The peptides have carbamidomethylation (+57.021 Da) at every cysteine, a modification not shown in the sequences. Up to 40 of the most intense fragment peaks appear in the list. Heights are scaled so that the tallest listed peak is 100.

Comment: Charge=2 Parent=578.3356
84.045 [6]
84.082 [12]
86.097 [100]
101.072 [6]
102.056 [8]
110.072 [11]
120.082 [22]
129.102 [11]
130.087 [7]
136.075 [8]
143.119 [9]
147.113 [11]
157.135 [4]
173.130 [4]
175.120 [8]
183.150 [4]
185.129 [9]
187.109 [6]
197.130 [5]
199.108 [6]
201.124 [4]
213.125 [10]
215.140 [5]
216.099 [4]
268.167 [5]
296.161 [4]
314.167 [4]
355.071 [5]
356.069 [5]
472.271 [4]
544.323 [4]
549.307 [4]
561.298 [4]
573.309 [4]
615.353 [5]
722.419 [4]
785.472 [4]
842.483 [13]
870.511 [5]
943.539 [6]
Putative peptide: (+27.99)-ALTGGIAHLFK
Chance of being right: 85%
Modified residues: formylation on the N-terminus; Elemental formula: C54H86N14O14; Precursor error: +10.2 ppm; Intensity explained: 70%; Bonds covered: 6 of 10; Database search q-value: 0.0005; From protein: Dihydrolipoyl dehydrogenase, mitochondrial (DLD, P09622); Protein positions: 133-143; Measured neutral mass: 1154.657 Da; Stretches of unproven order: A1-L2, G5-I6, H8-F10
Peak identities: 86.097 -> imm. L/I | 120.082 -> imm. F | 842.483 -> y8 | 84.082 -> imm. K-NH3 | 147.113 -> y1 | 129.102 -> y1-H2O | 110.072 -> imm. H | 213.125 -> b2 | 185.129 -> a2 | 130.087 -> y1-NH3 | 943.539 -> y9 | 615.353 -> y5 | 197.130 -> internal LT-H2O | 215.140 -> internal LT | 216.099 -> internal TGG | 472.271 -> y9 2+ | 544.323 -> y4 | 314.167 -> b3 | 785.472 -> y7 | 296.161 -> b3-H2O

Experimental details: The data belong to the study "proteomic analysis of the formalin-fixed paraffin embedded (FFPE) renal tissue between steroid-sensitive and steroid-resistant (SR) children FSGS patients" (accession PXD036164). Origin (species): Homo sapiens. Recorded for this sample: material: kidney biopsy, formalin-fixed paraffin-embedded; clinical group: focal segmental glomerulosclerosis (children). The digesting enzyme was trypsin. Fragmentation: HCD; instrument: Q Exactive HF.